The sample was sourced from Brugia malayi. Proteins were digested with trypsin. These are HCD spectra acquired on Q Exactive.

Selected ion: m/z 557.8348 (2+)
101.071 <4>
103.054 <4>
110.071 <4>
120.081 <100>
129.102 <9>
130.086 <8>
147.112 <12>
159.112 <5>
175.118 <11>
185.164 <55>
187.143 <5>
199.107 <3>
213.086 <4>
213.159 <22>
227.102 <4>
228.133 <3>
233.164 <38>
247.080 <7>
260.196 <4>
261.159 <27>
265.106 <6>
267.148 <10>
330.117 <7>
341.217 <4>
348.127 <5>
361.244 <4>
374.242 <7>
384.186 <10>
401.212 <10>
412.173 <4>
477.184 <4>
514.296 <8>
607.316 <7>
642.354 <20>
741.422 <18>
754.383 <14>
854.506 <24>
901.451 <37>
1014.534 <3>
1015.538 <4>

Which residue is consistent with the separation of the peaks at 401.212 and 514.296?
Taking the difference yields 113.084, in agreement with leucine or isoleucine (L/I), residue mass 113.084.

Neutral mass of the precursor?
It is 1113.655 Da, since (m/z − 1.00728) × 2 gives that value.

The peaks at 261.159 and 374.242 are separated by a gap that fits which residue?
Taking the difference yields 113.083, in agreement with leucine or isoleucine (L/I), residue mass 113.084.

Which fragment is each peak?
{"175.118": "y1", "401.212": "y3", "514.296": "y4", "642.354": "y5", "741.422": "y6", "854.506": "y7", "261.159": "b2", "374.242": "b3", "384.186": "y3-NH3", "233.164": "a2", "185.164": "int. LV-CO", "199.107": "int. PE-CO", "213.159": "int. LV", "227.102": "int. PE", "228.133": "int. VQ", "341.217": "int. LVQ", "101.071": "imm. Q", "120.081": "imm. F"}

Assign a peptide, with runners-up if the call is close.
LFLVQLPER
ID confidence: confident
Lower-ranked matches: none

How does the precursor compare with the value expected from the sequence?
The m/z should be 557.8346 in theory, so the error is +0.4 ppm.

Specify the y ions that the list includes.
y1, y3, y4, y5, y6 and y7.

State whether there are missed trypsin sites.
There are none.